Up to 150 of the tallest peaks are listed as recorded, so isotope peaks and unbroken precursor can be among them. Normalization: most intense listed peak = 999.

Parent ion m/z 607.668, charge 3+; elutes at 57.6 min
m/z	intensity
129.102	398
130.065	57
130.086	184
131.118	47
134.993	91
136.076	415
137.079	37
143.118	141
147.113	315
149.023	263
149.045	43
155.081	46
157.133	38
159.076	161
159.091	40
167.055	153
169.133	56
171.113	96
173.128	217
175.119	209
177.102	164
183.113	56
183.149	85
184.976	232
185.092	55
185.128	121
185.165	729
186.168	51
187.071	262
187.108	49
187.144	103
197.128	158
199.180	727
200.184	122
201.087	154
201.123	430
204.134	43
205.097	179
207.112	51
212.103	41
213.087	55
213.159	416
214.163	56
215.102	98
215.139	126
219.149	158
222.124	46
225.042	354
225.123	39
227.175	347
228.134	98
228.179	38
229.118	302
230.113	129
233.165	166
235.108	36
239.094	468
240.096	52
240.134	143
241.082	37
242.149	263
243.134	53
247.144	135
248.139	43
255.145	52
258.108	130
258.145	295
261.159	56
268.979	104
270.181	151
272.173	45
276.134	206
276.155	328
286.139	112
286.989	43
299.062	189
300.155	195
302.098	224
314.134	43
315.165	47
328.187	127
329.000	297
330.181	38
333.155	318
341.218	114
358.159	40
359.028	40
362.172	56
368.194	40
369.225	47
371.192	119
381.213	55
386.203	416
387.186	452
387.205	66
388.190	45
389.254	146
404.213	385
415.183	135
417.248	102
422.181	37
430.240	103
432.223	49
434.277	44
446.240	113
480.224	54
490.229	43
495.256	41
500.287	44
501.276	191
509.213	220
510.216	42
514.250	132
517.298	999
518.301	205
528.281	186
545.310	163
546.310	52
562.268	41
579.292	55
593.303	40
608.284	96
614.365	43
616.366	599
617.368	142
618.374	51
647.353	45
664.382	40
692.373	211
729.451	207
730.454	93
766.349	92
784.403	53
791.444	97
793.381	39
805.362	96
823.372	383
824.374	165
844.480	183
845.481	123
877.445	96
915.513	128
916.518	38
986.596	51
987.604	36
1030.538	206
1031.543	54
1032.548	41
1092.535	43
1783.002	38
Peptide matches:
* VLGFQFVDADLVIQEK [0.99]
PTMs: none | Molecular formula: C85H133N19O25 | Monoisotopic mass: 1819.9720 Da | Matched intensity: 45% | Backbone bonds with an ion: 14 of 15 | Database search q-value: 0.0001
Ion assignments: 129.102 y1-H2O, 130.086 y1-NH3, 147.113 y1, 185.165 a2, 186.168 a2+i, 213.159 b2, 214.163 b2+i, 258.145 y2-H2O, 270.181 b3, 276.155 y2, 286.139 internal VDA, 300.155 internal ADL, 302.098 internal DAD, 328.187 internal DLV, 333.155 internal GFQ, 341.218 internal VIQ, 362.172 internal FVD, 371.192 internal IQE, 386.203 y3-H2O, 387.186 y3-NH3, 387.205 y3-H2O+i, 388.190 y3-NH3+i, 389.254 a4, 404.213 y3, 415.183 internal DADL, 417.248 b4, 446.240 internal LGFQ, 480.224 internal GFQF, 490.229 internal QFVD, 517.298 y4, 518.301 y4+i, 528.281 b5-NH3, 545.310 b5, 546.310 b5+i, 616.366 y5, 617.368 y5+i, 618.374 y5+2i, 664.382 a6, 692.373 b6, 729.451 y6, 730.454 y6+i, 791.444 b7, 844.480 y7, 845.481 y7+i, 915.513 y8, 916.518 y8+i, 1030.538 y9, 1031.543 y9+i, 1032.548 y9+2i, 1092.535 b10
Likely interfering peptide: LLEDLAEVLGGTVSC(cam)SR/3 at m/z 606.98, with 175.119 y1, 227.175 b2, 422.181 y3, 509.213 y4, 608.284 y5, 766.349 y7, 784.403 b7, 823.372 y8

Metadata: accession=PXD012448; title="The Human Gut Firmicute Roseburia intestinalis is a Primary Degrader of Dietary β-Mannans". Sample from Roseburia intestinalis L1-82. Conditions of this sample: strain: L1-82; genome: PRJNA30005; medium: YCFA with 0.5% glucose; time: mid-exponential phase. Digested with trypsin. Acquired on Q Exactive with HCD.